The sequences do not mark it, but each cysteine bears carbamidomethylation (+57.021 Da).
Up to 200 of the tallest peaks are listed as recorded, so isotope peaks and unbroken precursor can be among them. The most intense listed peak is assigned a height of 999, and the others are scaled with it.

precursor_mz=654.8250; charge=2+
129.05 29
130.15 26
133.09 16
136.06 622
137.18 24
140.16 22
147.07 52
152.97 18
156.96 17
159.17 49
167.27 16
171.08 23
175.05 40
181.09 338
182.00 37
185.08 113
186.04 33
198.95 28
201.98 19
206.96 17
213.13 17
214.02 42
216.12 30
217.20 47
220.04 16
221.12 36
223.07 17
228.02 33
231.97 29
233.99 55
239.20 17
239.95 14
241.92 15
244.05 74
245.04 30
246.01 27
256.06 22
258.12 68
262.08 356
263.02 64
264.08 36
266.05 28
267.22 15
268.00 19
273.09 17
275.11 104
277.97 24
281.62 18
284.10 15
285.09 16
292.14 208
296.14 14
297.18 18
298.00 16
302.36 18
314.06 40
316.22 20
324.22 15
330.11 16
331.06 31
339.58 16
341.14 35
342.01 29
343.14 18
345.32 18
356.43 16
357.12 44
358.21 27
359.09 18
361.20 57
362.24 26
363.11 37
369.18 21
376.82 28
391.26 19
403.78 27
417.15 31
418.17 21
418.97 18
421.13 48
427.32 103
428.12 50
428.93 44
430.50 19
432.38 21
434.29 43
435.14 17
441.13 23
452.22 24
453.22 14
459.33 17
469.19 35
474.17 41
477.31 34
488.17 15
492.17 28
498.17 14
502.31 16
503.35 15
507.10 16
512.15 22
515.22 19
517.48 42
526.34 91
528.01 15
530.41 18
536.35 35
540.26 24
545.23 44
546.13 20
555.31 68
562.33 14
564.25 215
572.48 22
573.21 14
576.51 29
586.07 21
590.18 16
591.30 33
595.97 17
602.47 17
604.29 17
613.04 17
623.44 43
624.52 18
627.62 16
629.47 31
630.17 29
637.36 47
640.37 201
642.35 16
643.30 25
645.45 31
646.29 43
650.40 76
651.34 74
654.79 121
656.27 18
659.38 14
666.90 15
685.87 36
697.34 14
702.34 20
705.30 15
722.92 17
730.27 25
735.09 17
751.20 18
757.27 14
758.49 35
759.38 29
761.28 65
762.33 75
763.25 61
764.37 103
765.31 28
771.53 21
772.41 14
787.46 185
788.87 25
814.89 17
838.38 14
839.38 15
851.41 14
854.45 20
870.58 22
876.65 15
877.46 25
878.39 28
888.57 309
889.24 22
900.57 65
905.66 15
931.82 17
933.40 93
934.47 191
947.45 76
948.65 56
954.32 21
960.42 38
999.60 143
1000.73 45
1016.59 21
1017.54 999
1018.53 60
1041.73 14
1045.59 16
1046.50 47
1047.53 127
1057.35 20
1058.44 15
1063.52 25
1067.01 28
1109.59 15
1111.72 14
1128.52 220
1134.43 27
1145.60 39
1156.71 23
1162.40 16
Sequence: YQETFNVIER[Label:13C(6)15N(4)] 99%
Modifications: a heavy SILAC label on R10; Theoretical neutral mass: 1307.6385 Da; Matched intensity: 31%; Source protein: Delta(3,5)-Delta(2,4)-dienoyl-CoA isomerase, mitochondrial (ECH1, Q13011); Neutral mass: 1307.635 Da; Order taken from the database: I8-E9
Assigned peaks:
- 185.08: y1
- 275.11: b2-NH3
- 292.14: b2
- 421.13: b3
- 427.32: y3
- 526.34: y4
- 564.25: y9-H2O^2+
- 640.37: y5
- 787.46: y6
- 888.57: y7
- 999.60: y8-H2O
- 1000.73: y8-H2O isotope
- 1017.54: y8
- 1018.53: y8 isotope
- 1128.52: y9-NH3
- 1145.60: y9

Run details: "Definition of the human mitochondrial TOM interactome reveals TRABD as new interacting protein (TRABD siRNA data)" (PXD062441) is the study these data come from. Sample from Homo sapiens. Sample details: strain: HEK293 Flp-In T-REx; material: whole cell lysate; medium: SILAC DMEM high glucose with 10% dialyzed FBS; time: 72 h after siRNA transfection; silac mix: TRABD siRNA versus non-targeting siRNA. Proteins were digested with trypsin. Fragmentation by HCD; spectra measured on Orbitrap Ascend. Fragment tolerance: 0.5 m/z.